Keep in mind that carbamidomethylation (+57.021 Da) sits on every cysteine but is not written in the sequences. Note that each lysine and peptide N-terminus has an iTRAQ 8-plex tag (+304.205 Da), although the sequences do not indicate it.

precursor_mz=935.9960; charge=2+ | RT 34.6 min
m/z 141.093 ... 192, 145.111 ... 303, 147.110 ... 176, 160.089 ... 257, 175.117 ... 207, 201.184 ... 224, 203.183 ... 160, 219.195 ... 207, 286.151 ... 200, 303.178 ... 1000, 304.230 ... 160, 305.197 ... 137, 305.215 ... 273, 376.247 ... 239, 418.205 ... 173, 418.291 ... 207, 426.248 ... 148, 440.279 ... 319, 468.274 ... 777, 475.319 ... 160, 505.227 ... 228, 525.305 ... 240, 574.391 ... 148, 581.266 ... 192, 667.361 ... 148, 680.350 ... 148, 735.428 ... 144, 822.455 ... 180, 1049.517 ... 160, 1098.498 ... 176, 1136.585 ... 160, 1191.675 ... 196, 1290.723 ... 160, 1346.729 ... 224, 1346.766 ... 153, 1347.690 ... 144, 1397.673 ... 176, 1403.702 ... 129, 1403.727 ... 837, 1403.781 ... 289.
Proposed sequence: YGPLSGVNVVYDQR
Conf.: 99%
Calculated mass: 1869.9892 Da
Bond coverage: 9 of 13
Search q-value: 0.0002
Species: Mus musculus
Precursor neutral mass: 1869.977 Da
Order not fixed by the main ion series: P3-L4, G6-V9
Matched peaks: 175.117 y1 | 286.151 y2-17 | 303.178 y2 | 305.215 tag ion | 418.205 y3 | 440.279 a1 | 468.274 b1 | 525.305 b2 | 581.266 y4 | 735.428 b4 | 822.455 b5 | 1049.517 y9 | 1136.585 y10 | 1191.675 b9 | 1290.723 b10 | 1346.729 y12 | 1403.727 y13

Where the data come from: Species: Mus musculus. Conditions of this sample: material: cultured fibroblast cells; time: 24 h treatment; medium: DMEM with 10% fetal bovine serum; mixed in run: normal NIH-3T3 and Ras-transformed NIH-3T3 cells treated with vehicle (DMSO), geldanamycin, PU-H71 or pochoxime A. Digestion enzyme: trypsin. Note that the instrument was TripleTOF 5600.